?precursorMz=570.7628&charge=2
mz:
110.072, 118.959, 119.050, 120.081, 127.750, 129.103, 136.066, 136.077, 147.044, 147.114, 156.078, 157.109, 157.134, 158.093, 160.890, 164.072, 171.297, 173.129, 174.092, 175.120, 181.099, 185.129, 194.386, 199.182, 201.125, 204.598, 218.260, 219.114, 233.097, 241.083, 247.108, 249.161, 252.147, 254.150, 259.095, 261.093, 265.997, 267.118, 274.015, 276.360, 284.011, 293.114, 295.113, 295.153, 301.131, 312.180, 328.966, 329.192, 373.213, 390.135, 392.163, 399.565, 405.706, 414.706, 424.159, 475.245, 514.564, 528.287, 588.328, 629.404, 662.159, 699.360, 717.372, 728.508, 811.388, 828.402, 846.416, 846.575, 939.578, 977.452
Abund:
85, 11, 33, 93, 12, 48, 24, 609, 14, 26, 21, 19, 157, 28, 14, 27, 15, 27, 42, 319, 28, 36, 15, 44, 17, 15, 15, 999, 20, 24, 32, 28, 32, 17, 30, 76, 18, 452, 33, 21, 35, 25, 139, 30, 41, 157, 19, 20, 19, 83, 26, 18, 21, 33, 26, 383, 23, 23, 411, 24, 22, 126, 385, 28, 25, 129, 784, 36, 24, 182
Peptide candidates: {"YMEEIYHR": "almost certain"}
Calculated mass: 1139.5070 Da; Precursor error: +3.6 ppm; Explained intensity: 66%; Protein's organism: Homo sapiens; Measured neutral mass: 1139.511 Da; Order not fixed by the main ion series: none
What each peak is:
846.416 y6
136.077 imm(Y)
267.118 a2
588.328 y4
717.372 y5
475.245 y3
175.120 y1
977.452 y7
312.180 y2
295.113 b2
828.402 y6-H2O
699.360 y5-H2O
110.072 imm(H)
390.135 internal MEE
261.093 internal ME
301.131 internal YH
414.706 y6-H2O++
295.153 y2-NH3
259.095 internal EE
158.093 y1-NH3
424.159 b3
241.083 internal EE-H2O
233.097 internal ME-CO
157.109 y1-H2O

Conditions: The sample was sourced from Homo sapiens. The peptide ions were fragmented by HCD.